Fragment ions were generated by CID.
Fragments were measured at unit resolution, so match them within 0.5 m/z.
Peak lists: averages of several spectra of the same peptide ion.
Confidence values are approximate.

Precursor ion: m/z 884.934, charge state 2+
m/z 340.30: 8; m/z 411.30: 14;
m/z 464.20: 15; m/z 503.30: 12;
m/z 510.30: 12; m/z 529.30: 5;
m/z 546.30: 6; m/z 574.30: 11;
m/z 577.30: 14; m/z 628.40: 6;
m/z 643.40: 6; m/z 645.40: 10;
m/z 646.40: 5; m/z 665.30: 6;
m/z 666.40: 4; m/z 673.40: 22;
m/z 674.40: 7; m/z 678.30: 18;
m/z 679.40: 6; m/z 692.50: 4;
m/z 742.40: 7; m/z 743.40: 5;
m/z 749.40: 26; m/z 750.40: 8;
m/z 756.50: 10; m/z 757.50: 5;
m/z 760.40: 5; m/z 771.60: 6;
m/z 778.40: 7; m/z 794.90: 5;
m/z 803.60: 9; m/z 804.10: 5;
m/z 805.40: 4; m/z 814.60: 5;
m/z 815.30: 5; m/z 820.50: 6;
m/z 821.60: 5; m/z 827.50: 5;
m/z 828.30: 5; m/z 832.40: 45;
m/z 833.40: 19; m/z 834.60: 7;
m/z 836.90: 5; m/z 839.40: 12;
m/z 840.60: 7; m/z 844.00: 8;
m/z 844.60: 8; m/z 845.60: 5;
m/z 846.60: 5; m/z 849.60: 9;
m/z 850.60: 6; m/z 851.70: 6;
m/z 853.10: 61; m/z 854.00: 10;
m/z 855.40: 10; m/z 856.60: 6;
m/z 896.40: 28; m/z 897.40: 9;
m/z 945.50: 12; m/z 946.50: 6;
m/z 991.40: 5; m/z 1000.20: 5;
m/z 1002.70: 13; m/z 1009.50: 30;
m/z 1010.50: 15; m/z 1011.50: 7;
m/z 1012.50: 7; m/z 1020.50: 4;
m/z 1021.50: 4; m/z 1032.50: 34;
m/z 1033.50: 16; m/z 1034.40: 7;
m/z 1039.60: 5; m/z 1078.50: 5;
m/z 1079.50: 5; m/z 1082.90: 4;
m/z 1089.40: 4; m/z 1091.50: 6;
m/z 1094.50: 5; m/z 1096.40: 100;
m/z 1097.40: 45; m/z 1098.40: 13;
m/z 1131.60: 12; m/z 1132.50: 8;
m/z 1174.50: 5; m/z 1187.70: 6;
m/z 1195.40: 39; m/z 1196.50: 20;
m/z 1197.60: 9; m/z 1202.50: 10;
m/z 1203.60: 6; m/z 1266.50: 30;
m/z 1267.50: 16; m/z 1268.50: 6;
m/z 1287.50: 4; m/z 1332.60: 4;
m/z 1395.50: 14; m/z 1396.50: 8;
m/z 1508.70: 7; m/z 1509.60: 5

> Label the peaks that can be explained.
m/z 464.20: y3
m/z 577.30: y4
m/z 678.30: y5
m/z 749.40: y6
m/z 896.40: y7
m/z 1009.50: y8
m/z 1096.40: y9
m/z 1195.40: y10
m/z 1266.50: y11
m/z 1508.70: y13
m/z 803.60: y14²⁺
m/z 503.30: b4
m/z 574.30: b5
m/z 673.40: b6
m/z 760.40: b7
m/z 1020.50: b9
m/z 1091.50: b10
m/z 991.40: y8-H2O
m/z 1078.50: y9-H2O
m/z 742.40: b7-H2O
m/z 855.40: b8-H2O
m/z 1174.50: b11-H2O
m/z 546.30: a5
m/z 645.40: a6
m/z 674.40: b6 iso1
m/z 679.40: y5 iso1
m/z 750.40: y6 iso1
m/z 856.60: b8-H2O iso1
m/z 897.40: y7 iso1
m/z 1010.50: y8 iso1
m/z 1097.40: y9 iso1
m/z 1196.50: y10 iso1
m/z 1267.50: y11 iso1
m/z 1509.60: y13 iso1

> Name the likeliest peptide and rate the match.
  YPLEAVSIM(+15.99)ATIC(+57.02)ER (prob. 0.99)

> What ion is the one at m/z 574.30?
The peak at m/z 574.30 is b5: the first 5 residues (YPLEA), charge 1+.

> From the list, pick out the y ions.
y3, y4, y5, y6, y7, y8, y9, y10, y11, y13 and y14.

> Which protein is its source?
Pyruvate kinase I (pykF, P0AD61), residues 320 to 334.